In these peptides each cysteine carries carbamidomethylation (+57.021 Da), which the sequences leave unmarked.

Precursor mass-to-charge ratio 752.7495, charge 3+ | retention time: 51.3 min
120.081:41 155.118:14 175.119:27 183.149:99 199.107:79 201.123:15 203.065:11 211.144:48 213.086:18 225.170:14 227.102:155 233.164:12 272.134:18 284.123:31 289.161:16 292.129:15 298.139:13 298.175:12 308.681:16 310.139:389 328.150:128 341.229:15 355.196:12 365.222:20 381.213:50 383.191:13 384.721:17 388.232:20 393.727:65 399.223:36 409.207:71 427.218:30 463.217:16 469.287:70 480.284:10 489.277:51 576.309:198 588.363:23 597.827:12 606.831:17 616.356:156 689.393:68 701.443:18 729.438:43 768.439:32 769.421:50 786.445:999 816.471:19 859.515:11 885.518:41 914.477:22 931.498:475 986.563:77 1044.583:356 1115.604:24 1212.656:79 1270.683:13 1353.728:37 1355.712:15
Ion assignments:
m/z 175.119: y1
m/z 289.161: y2
m/z 388.232: y3
m/z 489.277: y4
m/z 576.309: y5
m/z 689.393: y6
m/z 786.445: y7
m/z 393.727: y7^2
m/z 885.518: y8
m/z 986.563: y9
m/z 1115.604: y10
m/z 1212.656: y11
m/z 606.831: y11^2
m/z 341.229: b3
m/z 469.287: b4
m/z 616.356: b5
m/z 308.681: b5^2
m/z 729.438: b6
m/z 365.222: b6^2
m/z 816.471: b7
m/z 931.498: b8
m/z 1044.583: b9
m/z 1270.683: b11
m/z 272.134: y2-NH3
m/z 768.439: y7-H2O
m/z 769.421: y7-NH3
m/z 384.721: y7-H2O^2
m/z 597.827: y11-H2O^2
m/z 914.477: b8-NH3
m/z 588.363: a5
m/z 701.443: a6
m/z 183.149: int(IP-CO)
m/z 199.107: int(PE-CO)
m/z 201.123: int(LS)
m/z 203.065: int(SD)
m/z 211.144: int(IP)
m/z 227.102: int(PE)
m/z 298.175: int(TVP)
m/z 310.139: int(PET-H2O)
m/z 328.150: int(PET)
m/z 399.223: int(PLST)
m/z 427.218: int(PETV)
m/z 463.217: int(FLSD)
m/z 120.081: immonium F
Best match: RIAQFLSDIPETVPLSTVNR 0.99
Error: -0.3 ppm; Bonds covered: 17 of 19; Protein's organism: Homo sapiens

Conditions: Organism of origin: Homo sapiens. These are HCD spectra.